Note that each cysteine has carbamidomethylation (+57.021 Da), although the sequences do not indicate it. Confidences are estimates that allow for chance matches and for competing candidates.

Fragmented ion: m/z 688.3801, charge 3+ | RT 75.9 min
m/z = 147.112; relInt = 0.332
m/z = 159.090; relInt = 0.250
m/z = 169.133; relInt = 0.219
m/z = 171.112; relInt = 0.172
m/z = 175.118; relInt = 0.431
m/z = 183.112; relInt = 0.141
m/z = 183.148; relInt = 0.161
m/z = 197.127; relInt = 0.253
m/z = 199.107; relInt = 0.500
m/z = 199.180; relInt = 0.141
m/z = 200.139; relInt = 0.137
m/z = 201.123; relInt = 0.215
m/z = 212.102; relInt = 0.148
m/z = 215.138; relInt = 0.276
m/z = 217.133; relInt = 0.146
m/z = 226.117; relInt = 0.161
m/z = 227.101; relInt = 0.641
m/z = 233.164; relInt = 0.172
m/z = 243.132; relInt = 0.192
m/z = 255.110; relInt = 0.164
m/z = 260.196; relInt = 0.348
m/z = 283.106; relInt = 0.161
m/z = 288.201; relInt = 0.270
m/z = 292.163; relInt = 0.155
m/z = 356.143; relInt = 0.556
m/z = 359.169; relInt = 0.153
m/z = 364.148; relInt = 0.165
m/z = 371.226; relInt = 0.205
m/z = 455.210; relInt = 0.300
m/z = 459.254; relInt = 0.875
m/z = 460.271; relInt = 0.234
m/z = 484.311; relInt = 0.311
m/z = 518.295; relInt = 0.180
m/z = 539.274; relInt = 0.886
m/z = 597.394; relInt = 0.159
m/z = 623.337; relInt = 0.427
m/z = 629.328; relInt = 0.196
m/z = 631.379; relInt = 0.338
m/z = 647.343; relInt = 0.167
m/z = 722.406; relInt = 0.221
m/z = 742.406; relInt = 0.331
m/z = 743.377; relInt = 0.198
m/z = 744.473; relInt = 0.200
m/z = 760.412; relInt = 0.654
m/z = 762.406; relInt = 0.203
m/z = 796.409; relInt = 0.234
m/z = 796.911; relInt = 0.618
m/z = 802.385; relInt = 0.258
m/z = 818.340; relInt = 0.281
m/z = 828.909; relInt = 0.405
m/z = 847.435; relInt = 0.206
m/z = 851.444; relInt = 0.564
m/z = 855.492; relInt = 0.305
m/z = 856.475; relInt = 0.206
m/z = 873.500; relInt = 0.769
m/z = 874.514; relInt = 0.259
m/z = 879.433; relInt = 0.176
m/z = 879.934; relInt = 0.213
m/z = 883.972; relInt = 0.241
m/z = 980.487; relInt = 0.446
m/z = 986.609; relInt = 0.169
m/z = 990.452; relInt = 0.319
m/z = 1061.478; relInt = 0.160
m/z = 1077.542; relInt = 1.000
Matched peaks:
147.112 y1 +K
260.196 y2 +I
460.271 y4 +AE
623.337 y5 +Y
722.406 y6 +V
851.444 y7 +E
980.487 y8 +E
1077.542 y9 +P
539.274 y9++
243.132 b2 +EI
518.295 b4 +FK
647.343 b5 +E
760.412 b6 +I
873.500 b7 +L
371.226 y3-H2O
629.328 b5-H2O
742.406 b6-H2O
855.492 b7-H2O
856.475 b7-NH3
215.138 a2
199.107 PE-CO internal
227.101 PE internal
356.143 PEE internal
364.148 YAE internal
455.210 PEEV internal
484.311 KEIL internal
Rank 1: EIFKEILIPEEVYAEIK
Assignment confidence: very high, 99%
Modifications: none
Theoretical neutral mass: 2062.1238 Da
Precursor error: -2.6 ppm
Taxon: Moorella thermoacetica
Neutral mass: 2062.118 Da

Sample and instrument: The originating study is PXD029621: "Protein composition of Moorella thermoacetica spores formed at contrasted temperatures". The sample analysed here came from Moorella thermoacetica ATCC 39073. The sample: strain: ATCC 39073; material: spores; treatment: sporulation at 55 °C; medium: meat liver agar; extract: total spore protein extract. Digestion enzyme: trypsin. The mass spectrometer used was Exactive Plus, with HCD as the fragmentation method.